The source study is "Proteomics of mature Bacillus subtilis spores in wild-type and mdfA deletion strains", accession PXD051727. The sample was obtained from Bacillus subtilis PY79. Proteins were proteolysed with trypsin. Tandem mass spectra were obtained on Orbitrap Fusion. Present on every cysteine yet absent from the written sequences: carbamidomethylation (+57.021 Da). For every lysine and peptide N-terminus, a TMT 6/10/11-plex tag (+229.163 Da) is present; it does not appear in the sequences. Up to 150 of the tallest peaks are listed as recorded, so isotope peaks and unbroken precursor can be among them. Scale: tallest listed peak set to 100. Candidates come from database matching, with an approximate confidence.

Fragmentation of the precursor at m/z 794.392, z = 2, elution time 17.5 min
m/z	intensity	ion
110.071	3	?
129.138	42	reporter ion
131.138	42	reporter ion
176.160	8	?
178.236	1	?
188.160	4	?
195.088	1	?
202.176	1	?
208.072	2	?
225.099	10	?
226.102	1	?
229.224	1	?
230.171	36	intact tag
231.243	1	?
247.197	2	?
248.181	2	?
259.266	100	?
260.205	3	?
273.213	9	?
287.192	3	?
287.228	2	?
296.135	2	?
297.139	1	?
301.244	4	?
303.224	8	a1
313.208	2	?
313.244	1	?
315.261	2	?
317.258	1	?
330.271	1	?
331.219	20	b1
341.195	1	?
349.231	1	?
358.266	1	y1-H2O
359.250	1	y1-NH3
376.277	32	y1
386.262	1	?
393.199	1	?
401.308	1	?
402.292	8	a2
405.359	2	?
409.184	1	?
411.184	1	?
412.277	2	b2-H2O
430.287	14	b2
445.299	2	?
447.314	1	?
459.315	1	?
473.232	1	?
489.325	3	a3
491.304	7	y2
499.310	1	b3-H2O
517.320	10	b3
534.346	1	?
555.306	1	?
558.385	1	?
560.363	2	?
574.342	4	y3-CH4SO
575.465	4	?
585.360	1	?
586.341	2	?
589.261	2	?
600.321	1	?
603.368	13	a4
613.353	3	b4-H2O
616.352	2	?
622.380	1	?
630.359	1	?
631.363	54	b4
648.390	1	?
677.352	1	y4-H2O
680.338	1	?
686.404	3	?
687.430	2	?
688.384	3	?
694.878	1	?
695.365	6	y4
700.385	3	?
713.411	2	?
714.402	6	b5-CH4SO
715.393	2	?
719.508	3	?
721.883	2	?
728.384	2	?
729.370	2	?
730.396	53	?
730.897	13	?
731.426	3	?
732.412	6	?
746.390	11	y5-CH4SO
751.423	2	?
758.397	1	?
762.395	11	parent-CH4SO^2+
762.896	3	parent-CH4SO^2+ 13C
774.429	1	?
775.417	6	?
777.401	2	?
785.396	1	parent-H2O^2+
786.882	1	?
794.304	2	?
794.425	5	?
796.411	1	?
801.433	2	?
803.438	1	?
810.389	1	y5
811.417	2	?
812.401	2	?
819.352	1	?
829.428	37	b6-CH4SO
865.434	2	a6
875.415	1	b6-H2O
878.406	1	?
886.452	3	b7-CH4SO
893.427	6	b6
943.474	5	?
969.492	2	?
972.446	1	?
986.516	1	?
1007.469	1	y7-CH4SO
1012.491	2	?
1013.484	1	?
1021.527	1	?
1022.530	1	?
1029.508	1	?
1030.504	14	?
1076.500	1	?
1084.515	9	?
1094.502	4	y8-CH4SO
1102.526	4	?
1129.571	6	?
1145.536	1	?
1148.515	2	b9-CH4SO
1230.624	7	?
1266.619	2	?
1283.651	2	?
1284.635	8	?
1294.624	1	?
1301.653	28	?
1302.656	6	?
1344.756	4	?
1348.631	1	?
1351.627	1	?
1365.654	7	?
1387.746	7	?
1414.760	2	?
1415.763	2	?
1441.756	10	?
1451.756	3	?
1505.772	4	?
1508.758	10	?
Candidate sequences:
- TVSNM[Oxidation]DGM[Oxidation]DK [very high]
Theoretical neutral mass: 1586.7686 Da
Bonds covered: 8 of 9
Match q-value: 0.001
Protein's organism: Bacillus subtilis
Measured neutral mass: 1586.769 Da
Order not fixed by the main ion series: G7-M8